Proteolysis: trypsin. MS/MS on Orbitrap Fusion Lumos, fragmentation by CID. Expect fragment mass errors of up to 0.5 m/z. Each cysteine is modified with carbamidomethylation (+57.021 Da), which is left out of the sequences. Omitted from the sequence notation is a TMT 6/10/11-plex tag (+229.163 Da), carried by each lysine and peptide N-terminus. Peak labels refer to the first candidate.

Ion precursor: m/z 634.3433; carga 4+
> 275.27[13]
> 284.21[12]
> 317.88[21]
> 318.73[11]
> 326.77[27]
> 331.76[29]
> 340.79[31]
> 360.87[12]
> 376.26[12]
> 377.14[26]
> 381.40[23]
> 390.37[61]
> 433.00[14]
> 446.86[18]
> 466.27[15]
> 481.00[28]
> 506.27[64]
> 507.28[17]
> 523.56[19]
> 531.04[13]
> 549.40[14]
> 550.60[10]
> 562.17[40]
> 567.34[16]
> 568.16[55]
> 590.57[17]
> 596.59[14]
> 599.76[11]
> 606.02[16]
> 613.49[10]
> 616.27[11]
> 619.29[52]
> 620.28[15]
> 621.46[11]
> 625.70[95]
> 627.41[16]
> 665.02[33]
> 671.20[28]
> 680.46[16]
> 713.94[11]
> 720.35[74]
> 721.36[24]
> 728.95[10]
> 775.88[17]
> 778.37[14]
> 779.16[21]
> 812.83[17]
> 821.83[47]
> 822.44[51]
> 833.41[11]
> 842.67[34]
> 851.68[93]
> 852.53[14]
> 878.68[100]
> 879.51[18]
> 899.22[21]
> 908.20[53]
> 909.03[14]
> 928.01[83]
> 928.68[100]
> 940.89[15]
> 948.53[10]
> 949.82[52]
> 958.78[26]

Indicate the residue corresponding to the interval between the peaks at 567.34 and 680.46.
Peak-to-peak difference 113.12; matches leucine or isoleucine (L/I), residue mass 113.08.

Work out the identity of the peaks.
377.14 is y3 +AMR | 506.27 is y4 +E | 619.29 is y5 +L | 720.35 is y6 +T | 360.87 is y6^2 | 833.41 is y7 +I | 948.53 is y8 +D | 596.59 is y10^2 +NE | 665.02 is y11^2 +H | 728.95 is y12^2 +Q | 778.37 is y13^2 +V | 821.83 is y14^2 +S | 878.68 is y15^2 +I | 928.01 is y16^2 +V | 466.27 is b2 +VH | 567.34 is b3 +T | 284.21 is b3^2 | 680.46 is b4 +I | 340.79 is b4^2 | 390.37 is b5^2 +V | 446.86 is b6^2 +I | 851.68 is b13^2 | 568.16 is b13^3 | 908.20 is b14^2 +I | 958.78 is b15^2 +T | 549.40 is b3-H2O | 507.28 is y4 13C | 620.28 is y5 13C | 721.36 is y6 13C

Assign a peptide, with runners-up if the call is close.
  VHTIVISVQHNEDITLEAMR (confidence 0.99)

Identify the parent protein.
S-adenosylmethionine synthase isoform type-1 (Mat1a, P13444), residues 201 to 220.

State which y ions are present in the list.
y3, y4, y5, y6, y7, y8, y10, y11, y12, y13, y14, y15 and y16.

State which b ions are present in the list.
b2, b3, b4, b5, b6, b13, b14 and b15.

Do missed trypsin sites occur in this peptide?
Missed sites: 0.